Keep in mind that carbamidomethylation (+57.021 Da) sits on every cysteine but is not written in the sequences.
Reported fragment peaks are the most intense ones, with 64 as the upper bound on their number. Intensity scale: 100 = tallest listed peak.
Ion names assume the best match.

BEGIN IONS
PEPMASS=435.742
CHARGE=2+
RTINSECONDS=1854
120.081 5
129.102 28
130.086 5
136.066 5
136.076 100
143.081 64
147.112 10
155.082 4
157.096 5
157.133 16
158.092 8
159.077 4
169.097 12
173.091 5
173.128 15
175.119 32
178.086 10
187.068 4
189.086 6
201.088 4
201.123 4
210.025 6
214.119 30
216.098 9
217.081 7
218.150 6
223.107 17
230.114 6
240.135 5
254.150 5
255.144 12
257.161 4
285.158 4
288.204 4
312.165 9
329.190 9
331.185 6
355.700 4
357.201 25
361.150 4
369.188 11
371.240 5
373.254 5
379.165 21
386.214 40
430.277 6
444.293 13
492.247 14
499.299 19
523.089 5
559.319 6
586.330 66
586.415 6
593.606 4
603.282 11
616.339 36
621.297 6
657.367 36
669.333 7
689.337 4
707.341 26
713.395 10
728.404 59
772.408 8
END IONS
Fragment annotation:
175.119,y1 +R
329.190,y3 +GP
386.214,y4 +G
499.299,y5 +L
586.330,y6 +S
657.367,y7 +A
728.404,y8 +A
143.081,b2 +AA
214.119,b3 +A
285.158,b4 +A
158.092,y1-NH3
255.144,y2-NH3
312.165,y3-NH3
369.188,y4-NH3
355.700,y8-H2O++
257.161,a4
155.082,internal GP
159.077,internal AS
173.128,internal SL-CO
201.123,internal SL
230.114,internal AAS
Call: AAAASLGGPR
Estimated confidence: 0.99
Modifications: none; Molecular formula: C36H63N13O12; Cleavages seen: 7 of 9; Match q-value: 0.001; Protein's organism: Homo sapiens; Observed mass: 869.469 Da; Peptide ends: one end was not made by the enzyme; Order not shown by the fragments: G8-P9

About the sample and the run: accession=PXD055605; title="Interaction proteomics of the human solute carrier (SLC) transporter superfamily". Sampled organism(s): Homo sapiens. Sample conditions: strain: HEK 293 Jump In T-REx; material: cells; genotype: overexpression of strep-HA-tagged SLC15A3; treatment: doxycycline induction; dose: 1 µg/mL doxycycline; time: 24 h induction; medium: high-glucose DMEM with 10% FBS; extract: StrepTactin affinity purification. Protein cleavage by trypsin. Fragmentation: HCD; instrument: Q Exactive.